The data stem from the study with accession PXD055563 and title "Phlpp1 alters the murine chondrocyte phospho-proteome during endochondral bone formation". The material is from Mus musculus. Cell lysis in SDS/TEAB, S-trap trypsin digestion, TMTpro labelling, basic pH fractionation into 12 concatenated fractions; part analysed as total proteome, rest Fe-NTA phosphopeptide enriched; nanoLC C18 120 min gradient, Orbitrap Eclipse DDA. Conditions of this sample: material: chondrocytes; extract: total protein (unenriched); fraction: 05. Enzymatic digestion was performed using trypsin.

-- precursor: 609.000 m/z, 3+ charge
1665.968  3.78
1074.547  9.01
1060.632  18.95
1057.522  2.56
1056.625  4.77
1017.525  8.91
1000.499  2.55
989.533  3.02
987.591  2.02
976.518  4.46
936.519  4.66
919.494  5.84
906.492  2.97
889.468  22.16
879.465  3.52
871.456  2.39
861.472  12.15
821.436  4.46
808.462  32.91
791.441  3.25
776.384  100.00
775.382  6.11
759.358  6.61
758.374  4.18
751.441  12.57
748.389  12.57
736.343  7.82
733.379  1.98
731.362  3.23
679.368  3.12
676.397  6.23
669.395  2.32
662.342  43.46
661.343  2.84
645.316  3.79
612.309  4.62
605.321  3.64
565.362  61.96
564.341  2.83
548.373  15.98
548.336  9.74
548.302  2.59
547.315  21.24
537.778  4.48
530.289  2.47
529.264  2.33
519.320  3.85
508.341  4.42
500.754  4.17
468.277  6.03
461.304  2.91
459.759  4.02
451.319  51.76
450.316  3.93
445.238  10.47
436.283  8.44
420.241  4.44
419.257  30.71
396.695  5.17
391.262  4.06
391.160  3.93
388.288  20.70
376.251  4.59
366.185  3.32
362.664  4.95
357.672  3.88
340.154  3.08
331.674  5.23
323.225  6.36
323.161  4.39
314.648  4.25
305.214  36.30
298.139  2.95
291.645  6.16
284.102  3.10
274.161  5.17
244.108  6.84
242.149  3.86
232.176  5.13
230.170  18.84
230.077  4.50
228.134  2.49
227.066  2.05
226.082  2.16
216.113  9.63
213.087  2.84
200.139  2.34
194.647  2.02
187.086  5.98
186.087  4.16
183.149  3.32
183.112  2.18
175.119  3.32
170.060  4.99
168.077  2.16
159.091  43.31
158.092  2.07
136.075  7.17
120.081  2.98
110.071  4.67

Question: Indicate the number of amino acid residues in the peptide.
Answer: Residues: 10.

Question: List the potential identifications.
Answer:
#1 (tmtpro)-NQDNLQGWNK(tmtpro) (99%)

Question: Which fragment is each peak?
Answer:
776.384: b4
565.362: y2
451.319: y1
662.342: b3
159.091: immonium W
305.214: tag ion
808.462: y4
419.257: b1
889.468: b5
547.315: b2
748.389: a4
751.441: y3
861.472: a5
548.336: y2-NH3
216.113: int GW-CO
1074.547: b7
1017.525: b6
244.108: int GW
759.358: b4-NH3
919.494: y5-NH3
936.519: y5
230.077: int DN
758.374: b4-H2O
186.087: int QG
391.262: a1
242.149: int LQ
519.320: a2
645.316: b3-NH3
791.441: y4-NH3
989.533: a6
1057.522: b7-NH3
1000.499: b6-NH3
228.134: int NL
530.289: b2-NH3
871.456: b5-H2O
200.139: int NL-CO
158.092: int QG-CO

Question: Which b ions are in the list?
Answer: b1, b2, b3, b4, b5, b6 and b7.

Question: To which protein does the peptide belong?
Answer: UMP-CMP kinase (Cmpk1, Q9DBP5), residues 97 to 106.